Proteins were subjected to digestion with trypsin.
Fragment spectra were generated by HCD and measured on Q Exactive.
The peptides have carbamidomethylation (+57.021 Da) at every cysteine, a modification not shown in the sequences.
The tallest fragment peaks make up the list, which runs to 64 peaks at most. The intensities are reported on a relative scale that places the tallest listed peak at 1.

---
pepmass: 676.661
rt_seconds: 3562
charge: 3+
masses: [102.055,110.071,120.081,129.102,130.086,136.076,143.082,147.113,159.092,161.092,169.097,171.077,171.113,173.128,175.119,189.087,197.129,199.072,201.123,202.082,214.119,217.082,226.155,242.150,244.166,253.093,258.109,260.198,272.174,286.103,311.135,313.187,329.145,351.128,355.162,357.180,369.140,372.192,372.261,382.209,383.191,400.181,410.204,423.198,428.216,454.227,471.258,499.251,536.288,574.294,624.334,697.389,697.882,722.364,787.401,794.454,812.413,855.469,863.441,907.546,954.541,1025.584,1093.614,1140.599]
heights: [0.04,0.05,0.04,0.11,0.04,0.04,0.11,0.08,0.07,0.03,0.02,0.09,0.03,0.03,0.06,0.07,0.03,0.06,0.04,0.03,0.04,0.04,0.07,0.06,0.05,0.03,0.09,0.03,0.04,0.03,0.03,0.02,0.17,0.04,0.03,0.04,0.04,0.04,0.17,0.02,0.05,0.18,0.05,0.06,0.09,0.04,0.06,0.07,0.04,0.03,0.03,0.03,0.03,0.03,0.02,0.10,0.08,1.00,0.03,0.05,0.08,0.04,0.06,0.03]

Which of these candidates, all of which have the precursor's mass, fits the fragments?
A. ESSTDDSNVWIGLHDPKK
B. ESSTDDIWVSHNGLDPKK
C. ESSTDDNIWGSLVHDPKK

Candidate A.

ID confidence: 0.98
Peaks accounted for:
147.11	y_1
372.26	y_3
794.45	y_7
907.55	y_8
1093.61	y_9
697.39	y_12++
812.41	y_14++
217.08	b_2
129.10	y_1-H2O
130.09	y_1-NH3
199.07	b_2-H2O
286.10	b_3-H2O
102.06	a_1
189.09	a_2
423.20	int(GLHD)
110.07	immonium H
159.09	immonium W